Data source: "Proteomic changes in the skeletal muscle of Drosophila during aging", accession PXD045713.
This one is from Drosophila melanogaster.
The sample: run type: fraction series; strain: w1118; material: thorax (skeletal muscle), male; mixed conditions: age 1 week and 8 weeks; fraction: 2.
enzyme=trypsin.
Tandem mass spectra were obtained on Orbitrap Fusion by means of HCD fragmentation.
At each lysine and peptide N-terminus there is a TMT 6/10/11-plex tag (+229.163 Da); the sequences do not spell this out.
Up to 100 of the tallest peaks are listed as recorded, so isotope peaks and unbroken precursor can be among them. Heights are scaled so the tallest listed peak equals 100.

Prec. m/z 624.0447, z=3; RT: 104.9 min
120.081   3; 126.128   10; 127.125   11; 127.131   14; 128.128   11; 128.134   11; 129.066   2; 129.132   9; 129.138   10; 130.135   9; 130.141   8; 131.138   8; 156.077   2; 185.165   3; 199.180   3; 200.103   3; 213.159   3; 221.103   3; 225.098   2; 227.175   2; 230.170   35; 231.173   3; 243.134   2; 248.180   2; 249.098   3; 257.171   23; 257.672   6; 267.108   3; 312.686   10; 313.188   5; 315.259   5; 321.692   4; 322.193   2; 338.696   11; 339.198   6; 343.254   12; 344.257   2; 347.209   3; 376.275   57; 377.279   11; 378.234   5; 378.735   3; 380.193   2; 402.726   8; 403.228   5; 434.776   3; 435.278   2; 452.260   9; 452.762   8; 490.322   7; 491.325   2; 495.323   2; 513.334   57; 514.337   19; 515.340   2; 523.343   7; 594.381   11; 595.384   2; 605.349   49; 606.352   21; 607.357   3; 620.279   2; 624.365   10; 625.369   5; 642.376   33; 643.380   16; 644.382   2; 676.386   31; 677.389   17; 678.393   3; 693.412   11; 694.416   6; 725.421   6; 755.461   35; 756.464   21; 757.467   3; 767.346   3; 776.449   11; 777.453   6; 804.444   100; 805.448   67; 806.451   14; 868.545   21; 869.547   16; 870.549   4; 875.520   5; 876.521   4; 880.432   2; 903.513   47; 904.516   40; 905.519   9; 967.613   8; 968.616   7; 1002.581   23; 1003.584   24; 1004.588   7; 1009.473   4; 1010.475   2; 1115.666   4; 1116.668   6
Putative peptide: IFDAQVVILEHK, high
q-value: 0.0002 | Protein match: Elongation factor 1 alpha-like factor (eRF3, P91944) | Location: 515-526 | Measured neutral mass: 1869.112 Da | Residues whose order the peaks leave open: none
Fragment matches:
- immonium F, 120.081
- reporter, 126.128
- reporter, 127.125
- reporter, 127.131
- reporter, 128.128
- reporter, 128.134
- reporter, 129.132
- reporter, 129.138
- reporter, 130.135
- reporter, 130.141
- reporter, 131.138
- int. VI-CO, 185.165
- int. IL-CO, 199.180
- int. AQ, 200.103
- int. VI, 213.159
- int. IL, 227.175
- whole tag, 230.170
- whole tag iso1, 231.173
- int. LE, 243.134
- int. EH-H2O, 249.098
- y2^2+, 257.171
- y2^2+ iso1, 257.672
- int. EH, 267.108
- y3-H2O^2+, 312.686
- y3-H2O^2+ iso1, 313.188
- a1, 315.259
- y3^2+, 321.692
- y3^2+ iso1, 322.193
- b1, 343.254
- b1 iso1, 344.257
- y1, 376.275
- y1 iso1, 377.279
- y4^2+, 378.234
- y4^2+ iso1, 378.735
- int. LEH, 380.193
- y5^2+, 434.776
- y5^2+ iso1, 435.278
- b2, 490.322
- b2 iso1, 491.325
- y2-H2O, 495.323
- y2, 513.334
- y2 iso1, 514.337
- y2 iso2, 515.340
- b3, 605.349
- b3 iso1, 606.352
- b3 iso2, 607.357
- y3-H2O, 624.365
- y3-H2O iso1, 625.369
- y3, 642.376
- y3 iso1, 643.380
- y3 iso2, 644.382
- b4, 676.386
- b4 iso1, 677.389
- b4 iso2, 678.393
- y4, 755.461
- y4 iso1, 756.464
- y4 iso2, 757.467
- a5, 776.449
- a5 iso1, 777.453
- b5, 804.444
- b5 iso1, 805.448
- b5 iso2, 806.451
- y5, 868.545
- y5 iso1, 869.547
- y5 iso2, 870.549
- a6, 875.520
- a6 iso1, 876.521
- b6, 903.513
- b6 iso1, 904.516
- b6 iso2, 905.519
- y6, 967.613
- y6 iso1, 968.616
- b7, 1002.581
- b7 iso1, 1003.584
- b7 iso2, 1004.588
- b8, 1115.666
- b8 iso1, 1116.668